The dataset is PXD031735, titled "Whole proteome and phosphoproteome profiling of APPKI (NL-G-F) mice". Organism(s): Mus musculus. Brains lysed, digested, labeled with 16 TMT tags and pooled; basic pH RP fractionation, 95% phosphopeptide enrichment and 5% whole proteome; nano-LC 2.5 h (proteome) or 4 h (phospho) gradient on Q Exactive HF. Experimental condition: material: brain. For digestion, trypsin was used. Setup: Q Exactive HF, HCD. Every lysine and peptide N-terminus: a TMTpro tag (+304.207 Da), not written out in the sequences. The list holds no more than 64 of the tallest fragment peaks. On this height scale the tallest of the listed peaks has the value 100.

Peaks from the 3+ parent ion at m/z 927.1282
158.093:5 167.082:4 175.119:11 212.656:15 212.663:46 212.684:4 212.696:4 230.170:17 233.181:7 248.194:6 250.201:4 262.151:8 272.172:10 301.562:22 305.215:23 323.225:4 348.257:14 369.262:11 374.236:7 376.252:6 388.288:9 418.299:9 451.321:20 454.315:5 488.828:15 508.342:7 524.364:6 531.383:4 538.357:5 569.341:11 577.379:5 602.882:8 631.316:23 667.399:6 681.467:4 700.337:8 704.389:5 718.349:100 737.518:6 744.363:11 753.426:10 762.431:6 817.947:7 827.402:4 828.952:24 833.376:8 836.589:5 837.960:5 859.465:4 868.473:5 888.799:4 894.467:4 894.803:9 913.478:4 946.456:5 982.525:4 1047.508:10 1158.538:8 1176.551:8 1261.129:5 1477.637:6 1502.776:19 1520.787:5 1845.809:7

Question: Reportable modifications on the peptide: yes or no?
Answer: Yes, the following: phosphorylation on S4.

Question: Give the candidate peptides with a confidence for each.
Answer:
1. KVAS(ph)VEEGDETLDSPGSQSR, probability 0.99

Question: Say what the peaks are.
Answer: 158.093: y1-NH3 | 175.119: y1 | 262.151: y2 | 305.215: cleaved tag | 369.262: b1++ | 454.315: b3++ | 488.828: b4-H3PO4++ | 538.357: b5-H3PO4++ | 602.882: b6-H3PO4++ | 631.316: y6 | 667.399: b7-H3PO4++ | 700.337: y7-H2O | 718.349: y7 | 737.518: b1 | 753.426: b9-H3PO4++ | 817.947: b10-H3PO4++ | 833.376: y8 | 836.589: b2 | 868.473: b11-H3PO4++ | 894.467: p-H3PO4+++ | 894.803: p-H3PO4+++ M+1 | 946.456: y9 | 982.525: b13-H3PO4++ | 1047.508: y10 | 1158.538: y11-H2O | 1176.551: y11 | 1477.637: y14 | 1845.809: y18-H3PO4

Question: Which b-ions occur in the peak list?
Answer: b1, b2 and b3.

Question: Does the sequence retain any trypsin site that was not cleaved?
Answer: 1 (after K1).

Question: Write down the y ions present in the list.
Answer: y1, y2, y6, y7, y8, y9, y10, y11 and y14.